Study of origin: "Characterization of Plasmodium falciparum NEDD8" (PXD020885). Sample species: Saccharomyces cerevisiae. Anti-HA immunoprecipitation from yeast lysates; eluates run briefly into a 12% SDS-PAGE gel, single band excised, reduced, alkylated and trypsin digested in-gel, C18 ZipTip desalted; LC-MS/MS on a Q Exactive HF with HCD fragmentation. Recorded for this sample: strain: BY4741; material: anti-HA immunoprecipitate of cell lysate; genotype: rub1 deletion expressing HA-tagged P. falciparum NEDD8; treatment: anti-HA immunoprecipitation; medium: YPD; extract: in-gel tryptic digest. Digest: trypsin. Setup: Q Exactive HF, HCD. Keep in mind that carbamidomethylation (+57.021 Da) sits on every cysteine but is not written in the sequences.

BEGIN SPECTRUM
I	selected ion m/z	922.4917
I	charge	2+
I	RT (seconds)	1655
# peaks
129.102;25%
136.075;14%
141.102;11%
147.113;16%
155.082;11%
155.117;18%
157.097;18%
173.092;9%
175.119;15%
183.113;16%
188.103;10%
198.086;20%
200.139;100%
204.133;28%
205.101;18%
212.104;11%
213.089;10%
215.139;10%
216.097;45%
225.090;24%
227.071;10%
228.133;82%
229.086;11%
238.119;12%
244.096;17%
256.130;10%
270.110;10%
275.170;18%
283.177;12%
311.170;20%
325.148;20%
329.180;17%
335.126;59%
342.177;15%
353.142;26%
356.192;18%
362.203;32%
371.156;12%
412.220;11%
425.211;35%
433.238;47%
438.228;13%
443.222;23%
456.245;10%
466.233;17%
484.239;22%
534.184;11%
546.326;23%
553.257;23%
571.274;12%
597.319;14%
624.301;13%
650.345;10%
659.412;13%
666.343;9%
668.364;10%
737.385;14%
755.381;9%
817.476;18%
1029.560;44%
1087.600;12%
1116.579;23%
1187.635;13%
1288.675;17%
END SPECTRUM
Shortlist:
#1 NINTLTASPDGTLIASAGK (very high, 99%)
PTMs: none
Formula: C78H134N22O29
Calculated monoisotopic mass: 1842.9687 Da
Mass error: +0.1 ppm
Bond coverage: 15 of 18
Observed mass: 1842.969 Da
Assignments: a2 = 200.139; b2 = 228.133; y5 = 433.238; NT internal = 216.097; y11 = 1029.560; b4-H2O = 425.211; y4 = 362.203; y2 = 204.133; y1-H2O = 129.102; b4 = 443.222; y6 = 546.326; y12 = 1116.579; PDGTL internal = 484.239; INT-H2O internal = 311.170; b3-NH3 = 325.148; NT-H2O internal = 198.086; y3 = 275.170; y9 = 817.476; y14 = 1288.675; INT internal = 329.180; y1 = 147.113; b3 = 342.177; PDGTLI internal = 597.319; y13 = 1187.635; y7 = 659.412; ASPD internal = 371.156; ASP-H2O internal = 238.119; TA-H2O internal = 155.082; PDG internal = 270.110; NT-CO internal = 188.103; PD internal = 213.089; TL internal = 215.139; ASP internal = 256.130; TA internal = 173.092